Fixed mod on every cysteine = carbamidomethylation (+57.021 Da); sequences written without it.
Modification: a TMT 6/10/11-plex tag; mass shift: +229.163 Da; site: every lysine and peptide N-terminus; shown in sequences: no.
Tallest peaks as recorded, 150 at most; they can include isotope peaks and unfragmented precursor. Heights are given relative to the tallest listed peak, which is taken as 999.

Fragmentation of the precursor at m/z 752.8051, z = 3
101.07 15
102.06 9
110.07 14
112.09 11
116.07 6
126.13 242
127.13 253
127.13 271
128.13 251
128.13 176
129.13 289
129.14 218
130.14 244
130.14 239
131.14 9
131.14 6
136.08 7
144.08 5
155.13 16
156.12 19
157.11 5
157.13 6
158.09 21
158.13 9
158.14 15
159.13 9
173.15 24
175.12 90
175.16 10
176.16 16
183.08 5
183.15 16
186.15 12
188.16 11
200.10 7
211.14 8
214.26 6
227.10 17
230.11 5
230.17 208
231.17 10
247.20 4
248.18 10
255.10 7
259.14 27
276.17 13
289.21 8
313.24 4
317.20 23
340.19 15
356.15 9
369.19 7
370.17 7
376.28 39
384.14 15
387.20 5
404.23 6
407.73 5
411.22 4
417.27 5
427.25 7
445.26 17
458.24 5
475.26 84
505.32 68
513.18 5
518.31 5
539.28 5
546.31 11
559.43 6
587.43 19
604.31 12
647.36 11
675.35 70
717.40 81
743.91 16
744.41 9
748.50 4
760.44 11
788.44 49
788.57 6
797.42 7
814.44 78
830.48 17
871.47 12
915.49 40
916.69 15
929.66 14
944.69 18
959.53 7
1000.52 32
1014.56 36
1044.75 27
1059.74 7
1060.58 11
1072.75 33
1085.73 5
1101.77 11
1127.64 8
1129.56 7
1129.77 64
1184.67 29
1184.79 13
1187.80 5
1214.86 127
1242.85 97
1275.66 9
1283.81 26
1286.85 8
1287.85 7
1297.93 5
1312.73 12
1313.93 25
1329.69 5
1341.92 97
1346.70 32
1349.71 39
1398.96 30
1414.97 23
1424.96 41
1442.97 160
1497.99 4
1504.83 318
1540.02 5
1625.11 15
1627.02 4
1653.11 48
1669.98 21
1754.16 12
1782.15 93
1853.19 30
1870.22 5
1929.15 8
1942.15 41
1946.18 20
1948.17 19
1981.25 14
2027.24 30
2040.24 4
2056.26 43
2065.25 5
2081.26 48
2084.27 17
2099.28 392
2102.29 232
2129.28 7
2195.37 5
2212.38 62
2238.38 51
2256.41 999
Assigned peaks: y1 at 175.12 | y2 at 276.17 | y3 at 404.23 | y4 at 475.26 | y5 at 604.31 | y7 at 814.44 | y7 2+ at 407.73 | y8 at 915.49 | y9 at 1014.56 | y10 at 1127.64 | y11 at 1184.67 | y12 at 1312.73 | y13 at 1669.98 | b1 at 587.43 | b2 at 944.69 | b3 at 1072.75 | b4 at 1129.77 | b5 at 1242.85 | b6 at 1341.92 | b7 at 1442.97 | b8 at 1540.02 | b9 at 1653.11 | b10 at 1782.15 | b11 at 1853.19 | b12 at 1981.25 | y1-H2O at 157.11 | y1-NH3 at 158.09 | y2-NH3 at 259.14 | y3-NH3 at 387.20 | y4-NH3 at 458.24 | y7-NH3 at 797.42 | b7-H2O at 1424.96 | b13-NH3 at 2065.25 | a1 at 559.43 | a2 at 916.69 | a3 at 1044.75 | a4 at 1101.77 | a5 at 1214.86 | a6 at 1313.93 | a7 at 1414.97 | a9 at 1625.11 | a10 at 1754.16 | prec at 2256.41 | internal PIE at 340.19 | internal PIEA at 411.22 | internal PIEAQ at 539.28 | immonium Q at 101.07 | immonium E at 102.06 | immonium R-NH3 at 112.09 | whole tag at 230.17 | tag reporter at 126.13 | tag reporter at 127.13 | tag reporter at 127.13 | tag reporter at 128.13 | tag reporter at 128.13 | tag reporter at 129.13 | tag reporter at 129.14 | tag reporter at 130.14 | tag reporter at 130.14 | tag reporter at 131.14 | tag reporter at 131.14 | whole tag isotope at 231.17
Hits:
1) KKQGIVTPIEAQTR - firm
Modifications: only the fixed ones
Formula: C92[13C]12H181N24[15N]3O27
Mass error: +0.0 ppm
Source protein: RNA-binding protein 10 (RBM10, P98175)
Position in protein: 880-893
Precursor neutral mass: 2255.393 Da

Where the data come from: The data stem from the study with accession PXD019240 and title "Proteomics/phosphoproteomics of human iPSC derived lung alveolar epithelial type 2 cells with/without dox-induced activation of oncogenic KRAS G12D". Organism: Homo sapiens. Experimental condition: strain: iPSC line with NKX2-1 GFP and SFTPC tdTomato reporters; material: iPSC-derived alveolar epithelial type 2 cells; genotype: doxycycline-inducible KRAS G12D in AAVS1; extract: whole proteome; tmt mix: doxycycline vs vehicle. The digest was prepared with trypsin. The instrument used was Q Exactive HF-X. Where isotope peaks gave a fragment's charge, it was converted to its singly charged m/z.